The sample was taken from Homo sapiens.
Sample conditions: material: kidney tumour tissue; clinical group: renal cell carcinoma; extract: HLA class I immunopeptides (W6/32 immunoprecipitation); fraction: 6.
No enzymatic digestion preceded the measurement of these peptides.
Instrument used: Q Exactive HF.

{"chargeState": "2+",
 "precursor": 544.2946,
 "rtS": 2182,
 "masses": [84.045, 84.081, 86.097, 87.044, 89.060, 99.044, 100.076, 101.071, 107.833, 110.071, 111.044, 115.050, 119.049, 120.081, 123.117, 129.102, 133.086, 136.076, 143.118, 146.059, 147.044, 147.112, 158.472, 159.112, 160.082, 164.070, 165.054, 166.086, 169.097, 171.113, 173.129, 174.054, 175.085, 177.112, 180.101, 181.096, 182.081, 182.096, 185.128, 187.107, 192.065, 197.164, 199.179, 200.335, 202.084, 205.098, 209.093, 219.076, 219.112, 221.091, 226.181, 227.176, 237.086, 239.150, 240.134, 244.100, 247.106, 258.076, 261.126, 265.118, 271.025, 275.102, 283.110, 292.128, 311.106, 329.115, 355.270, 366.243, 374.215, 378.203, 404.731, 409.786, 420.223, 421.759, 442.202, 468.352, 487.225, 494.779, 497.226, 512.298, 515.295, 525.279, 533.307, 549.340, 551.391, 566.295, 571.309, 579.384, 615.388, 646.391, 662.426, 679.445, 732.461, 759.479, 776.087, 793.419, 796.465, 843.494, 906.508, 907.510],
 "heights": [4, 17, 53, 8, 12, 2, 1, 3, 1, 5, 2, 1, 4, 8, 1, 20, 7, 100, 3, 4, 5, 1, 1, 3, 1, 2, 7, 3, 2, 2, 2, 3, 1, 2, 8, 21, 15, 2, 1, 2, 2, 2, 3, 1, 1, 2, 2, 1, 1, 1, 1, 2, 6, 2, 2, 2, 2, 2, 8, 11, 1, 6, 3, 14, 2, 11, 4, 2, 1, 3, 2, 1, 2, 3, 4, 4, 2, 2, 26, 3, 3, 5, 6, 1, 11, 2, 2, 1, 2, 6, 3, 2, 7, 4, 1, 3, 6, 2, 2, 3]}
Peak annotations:
182.081 → y1 +Y
329.115 → y2 +M[Oxidation]
442.202 → y3 +L
796.465 → y6 +KLI
292.128 → b2 +YQ
420.223 → b3 +K
533.307 → b4 +L
646.391 → b5 +I
759.479 → b6 +L
906.508 → b7 +M[Oxidation]
164.070 → y1-H2O
265.118 → y2-CH4SO
311.106 → y2-H2O
378.203 → y3-CH4SO
732.461 → y6-CH4SO
275.102 → b2-NH3
515.295 → b4-H2O
512.298 → precursor-CH4SO++
199.179 → internal-LI-CO
227.176 → internal-LI
261.126 → internal-LM[Oxidation]
355.270 → internal-KLI
468.352 → internal-KLIL
84.045 → immonium Q-NH3
84.081 → immonium K-NH3
86.097 → immonium L/I
101.071 → immonium Q
136.076 → immonium Y
Sequence: YQKLILM[Oxidation]Y
Confidence: very high
Alternative assignments: none
Calculated mass: 1086.5784 Da
Precursor error: -3.4 ppm
Backbone bonds with an ion: 6 of 7
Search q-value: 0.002
Protein match: DnaJ homolog subfamily C member 24 (DNAJC24, Q6P3W2)
Location: 31-38
Order not fixed by the main ion series: Y1-Q2